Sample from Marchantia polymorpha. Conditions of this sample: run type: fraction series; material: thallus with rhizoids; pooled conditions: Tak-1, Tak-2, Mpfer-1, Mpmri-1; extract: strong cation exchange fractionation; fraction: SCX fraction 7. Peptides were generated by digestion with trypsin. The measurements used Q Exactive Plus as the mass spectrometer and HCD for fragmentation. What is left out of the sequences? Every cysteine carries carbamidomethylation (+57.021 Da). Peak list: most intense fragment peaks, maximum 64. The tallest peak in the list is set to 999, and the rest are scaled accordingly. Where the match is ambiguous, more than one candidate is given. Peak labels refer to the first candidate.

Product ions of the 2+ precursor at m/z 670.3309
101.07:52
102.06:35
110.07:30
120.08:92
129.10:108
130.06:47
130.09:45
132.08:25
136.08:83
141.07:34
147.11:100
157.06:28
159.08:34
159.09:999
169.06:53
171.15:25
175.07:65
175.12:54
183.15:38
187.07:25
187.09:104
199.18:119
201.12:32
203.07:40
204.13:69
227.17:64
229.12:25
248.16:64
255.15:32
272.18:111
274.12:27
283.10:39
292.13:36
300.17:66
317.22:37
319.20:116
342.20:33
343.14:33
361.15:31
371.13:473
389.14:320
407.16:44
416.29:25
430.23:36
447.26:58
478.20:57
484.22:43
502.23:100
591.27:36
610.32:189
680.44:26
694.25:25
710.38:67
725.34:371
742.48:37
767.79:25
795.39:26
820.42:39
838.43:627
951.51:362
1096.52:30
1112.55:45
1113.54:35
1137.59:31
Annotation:
  147.11 y1
  248.16 y2
  319.20 y3
  447.26 y4
  610.32 y5
  725.34 y6
  838.43 y7
  951.51 y8
  1137.59 y9
  203.07 b2
  389.14 b3
  502.23 b4
  129.10 y1-H2O
  130.09 y1-NH3
  430.23 y4-NH3
  820.42 y7-H2O
  371.13 b3-H2O
  484.22 b4-H2O
  175.07 a2
  361.15 a3
  199.18 internal LI-CO
  201.12 internal ID-CO
  227.17 internal LI
  229.12 internal ID
  272.18 internal WL-CO
  274.12 internal SW
  292.13 internal YQ
  300.17 internal WL
  342.20 internal LID
  407.16 internal DYQ
  478.20 internal DYQA
  101.07 Imm-Q
  136.08 Imm-Y
  159.09 Imm-W
Best candidate: DSWLIDYQATK - almost certain
Modified residues: none
Calculated monoisotopic mass: 1338.6456 Da
Error: +1.2 ppm
Intensity explained: 80%
Bond coverage: 9 of 10